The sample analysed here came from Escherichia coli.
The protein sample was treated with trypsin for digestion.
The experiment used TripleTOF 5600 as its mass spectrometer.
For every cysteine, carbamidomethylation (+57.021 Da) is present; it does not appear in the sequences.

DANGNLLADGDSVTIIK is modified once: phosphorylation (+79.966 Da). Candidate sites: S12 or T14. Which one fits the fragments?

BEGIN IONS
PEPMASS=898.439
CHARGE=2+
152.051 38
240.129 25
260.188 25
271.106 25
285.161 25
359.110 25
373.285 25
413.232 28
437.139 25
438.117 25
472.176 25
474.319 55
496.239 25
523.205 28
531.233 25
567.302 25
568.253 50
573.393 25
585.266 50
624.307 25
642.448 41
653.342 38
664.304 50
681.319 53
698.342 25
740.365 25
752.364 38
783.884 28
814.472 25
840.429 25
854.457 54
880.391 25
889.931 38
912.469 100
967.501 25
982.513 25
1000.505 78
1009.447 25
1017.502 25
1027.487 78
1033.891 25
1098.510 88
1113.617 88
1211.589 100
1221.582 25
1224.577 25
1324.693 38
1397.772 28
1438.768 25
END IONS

Modification at S12 explains y4 at 474.319 and y5 at 573.393; modification at T14 does not. The modification lies on S12, hence DANGNLLADGDS[+79.9663]VTIIK.

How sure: very strong, 98%
Peak assignments:
y3: 373.285
b5: 472.176
y4: 474.319
y5: 573.393
b6: 585.266
b7-17: 681.319
b7: 698.342
b8-17: 752.364
y8-98: 814.472
precursor-17^2: 889.931
y9-18: 1009.447
y9: 1027.487
y10: 1098.510
y11-98: 1113.617
y11: 1211.589
y12: 1324.693
y14-98: 1397.772